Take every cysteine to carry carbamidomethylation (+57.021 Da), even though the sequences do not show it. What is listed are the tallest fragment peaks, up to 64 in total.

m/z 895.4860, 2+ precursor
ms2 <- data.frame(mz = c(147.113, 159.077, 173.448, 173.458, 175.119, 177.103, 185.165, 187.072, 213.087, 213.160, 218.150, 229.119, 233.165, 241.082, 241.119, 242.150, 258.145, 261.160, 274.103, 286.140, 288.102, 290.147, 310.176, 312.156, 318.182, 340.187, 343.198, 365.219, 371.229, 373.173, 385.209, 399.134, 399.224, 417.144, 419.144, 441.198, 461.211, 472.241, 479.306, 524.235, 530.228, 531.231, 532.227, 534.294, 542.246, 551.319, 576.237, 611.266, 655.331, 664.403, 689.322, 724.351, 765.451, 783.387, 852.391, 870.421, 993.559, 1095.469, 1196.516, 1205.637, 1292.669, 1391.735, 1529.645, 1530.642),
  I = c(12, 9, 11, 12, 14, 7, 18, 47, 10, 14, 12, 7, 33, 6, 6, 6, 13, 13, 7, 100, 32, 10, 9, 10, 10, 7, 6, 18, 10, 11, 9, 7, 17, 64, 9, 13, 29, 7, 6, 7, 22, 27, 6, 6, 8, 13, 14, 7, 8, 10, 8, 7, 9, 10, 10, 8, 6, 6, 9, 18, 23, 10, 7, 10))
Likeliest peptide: GEVIVSPDVETLQIYK
P(correct): 99%
Error: +3.6 ppm
Explained intensity: 40%
Bonds covered: 11 of 15
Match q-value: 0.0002
From protein: Phosphoenolpyruvate-protein phosphotransferase (ptsP, D5RFR8)
Residues: 228-243
Protein's organism: Fusobacterium nucleatum
Precursor neutral mass: 1788.957 Da
Residues the ladder does not order: G1-E2, P7-D8, V9-E10, Q13-I14
Annotated peaks: y1+ at 147.113, a2+ at 159.077, b2+ at 187.072, a3+ at 258.145, b3+ at 286.140, y2+ at 310.176, int(PDV) at 312.156, int(TLQ) at 343.198, a4+ at 371.229, b4+ at 399.224, int(PDVE) at 441.198, int(ETLQ) at 472.241, y4-NH3+ at 534.294, int(PDVET) at 542.246, y4+ at 551.319, int(PDVETL) at 655.331, y5+ at 664.403, y6+ at 765.451, y8+ at 993.559, y10+ at 1205.637, y11+ at 1292.669, y12+ at 1391.735

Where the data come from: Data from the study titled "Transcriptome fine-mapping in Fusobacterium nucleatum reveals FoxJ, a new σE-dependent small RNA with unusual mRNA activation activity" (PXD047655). Organism of origin: Fusobacterium nucleatum subsp. nucleatum ATCC 23726. Sample details: strain: ATCC 23726; material: cells; genome: NZ_CP028109.1. Digestion enzyme: trypsin. The measurements used Orbitrap Fusion as the mass spectrometer and HCD for fragmentation.